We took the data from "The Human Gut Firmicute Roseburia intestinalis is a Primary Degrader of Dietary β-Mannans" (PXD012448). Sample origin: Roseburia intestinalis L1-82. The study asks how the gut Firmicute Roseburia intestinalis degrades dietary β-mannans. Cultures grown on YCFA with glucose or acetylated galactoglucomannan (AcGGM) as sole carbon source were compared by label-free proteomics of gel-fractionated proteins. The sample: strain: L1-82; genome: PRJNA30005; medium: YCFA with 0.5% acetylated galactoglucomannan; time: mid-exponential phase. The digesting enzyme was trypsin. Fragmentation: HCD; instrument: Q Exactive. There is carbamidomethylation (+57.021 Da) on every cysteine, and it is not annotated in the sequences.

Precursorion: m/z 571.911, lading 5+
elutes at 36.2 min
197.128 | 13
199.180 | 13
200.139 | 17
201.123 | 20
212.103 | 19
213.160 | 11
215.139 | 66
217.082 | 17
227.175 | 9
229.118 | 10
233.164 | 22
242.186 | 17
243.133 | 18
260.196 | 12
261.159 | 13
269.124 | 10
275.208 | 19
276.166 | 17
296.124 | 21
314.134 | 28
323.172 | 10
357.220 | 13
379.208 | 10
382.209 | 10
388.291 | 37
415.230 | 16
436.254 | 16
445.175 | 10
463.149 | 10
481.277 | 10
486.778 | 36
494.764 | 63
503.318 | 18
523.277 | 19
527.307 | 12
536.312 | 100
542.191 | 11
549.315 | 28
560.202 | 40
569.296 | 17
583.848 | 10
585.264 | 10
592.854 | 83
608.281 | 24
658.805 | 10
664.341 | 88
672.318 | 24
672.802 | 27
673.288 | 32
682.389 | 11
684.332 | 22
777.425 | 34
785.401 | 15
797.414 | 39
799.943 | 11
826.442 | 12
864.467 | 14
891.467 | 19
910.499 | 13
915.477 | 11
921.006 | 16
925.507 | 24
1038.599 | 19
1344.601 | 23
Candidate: TLPSEMDIKLEGDEIIVTRPN(+0.98)DLKK
Est. probability: 0.90
Theoretical neutral mass: 2854.4998 Da; Bonds covered: 11 of 24; Taxon: Roseburia intestinalis; Measured neutral mass: 2854.519 Da
Fragment matches:
- b2-H2O, 197.128
- b2, 215.139
- y2, 275.208
- internal-PSE-H2O, 296.124
- internal-PSE, 314.134
- y3, 388.291
- y7(2+), 436.254
- internal-PSEM, 445.175
- internal-SEMD, 463.149
- y8(2+), 486.778
- y4, 503.318
- y9-H2O(2+), 527.307
- y9(2+), 536.312
- internal-PSEMD, 560.202
- internal-PN(+0.98)DLK, 569.296
- y10-H2O(2+), 583.848
- y10(2+), 592.854
- internal-PSEMDI, 673.288
- y14(2+), 799.943
- y15(2+), 864.467
- y16(2+), 921.006